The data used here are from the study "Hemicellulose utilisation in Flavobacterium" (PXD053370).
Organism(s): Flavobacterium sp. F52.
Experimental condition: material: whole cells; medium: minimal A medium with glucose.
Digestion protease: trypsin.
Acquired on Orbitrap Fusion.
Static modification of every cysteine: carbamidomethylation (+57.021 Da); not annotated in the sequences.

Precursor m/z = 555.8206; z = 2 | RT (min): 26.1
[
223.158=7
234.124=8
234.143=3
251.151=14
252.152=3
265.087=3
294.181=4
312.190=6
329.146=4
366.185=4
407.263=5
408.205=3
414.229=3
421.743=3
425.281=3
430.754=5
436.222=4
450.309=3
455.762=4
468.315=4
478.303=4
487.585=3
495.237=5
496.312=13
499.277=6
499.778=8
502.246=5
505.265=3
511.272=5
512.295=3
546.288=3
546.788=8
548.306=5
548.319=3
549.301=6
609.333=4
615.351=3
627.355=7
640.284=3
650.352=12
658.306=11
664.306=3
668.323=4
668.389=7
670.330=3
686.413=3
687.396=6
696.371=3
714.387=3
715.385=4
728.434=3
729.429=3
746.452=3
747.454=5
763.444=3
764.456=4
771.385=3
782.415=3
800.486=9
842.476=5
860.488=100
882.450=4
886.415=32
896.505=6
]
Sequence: LHPLTLAMSK, 99%
PTMs: none | Elemental formula: C50H87N13O13S | Error: -0.0 ppm | Bond coverage: 8 of 9 | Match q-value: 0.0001 | Residues whose order the peaks leave open: S9-K10
Annotated peaks:
860.488 → y8
251.151 → b2
496.312 → internal PLTLA
650.352 → y6
627.355 → internal PLTLAM
223.158 → a2
312.190 → internal PLT
499.277 → y9++
549.301 → y5
430.754 → y8++
842.476 → y8-H2O
436.222 → y4
294.181 → internal PLT-H2O
728.434 → b7-H2O
421.743 → y8-H2O++
746.452 → b7
234.143 → y2
763.444 → y7
Probable co-eluting peptide: LLDIYSSSSK (2+, m/z 556.80): y4 408.205, y5 495.237, y6 658.306, y7 771.385, y8 886.415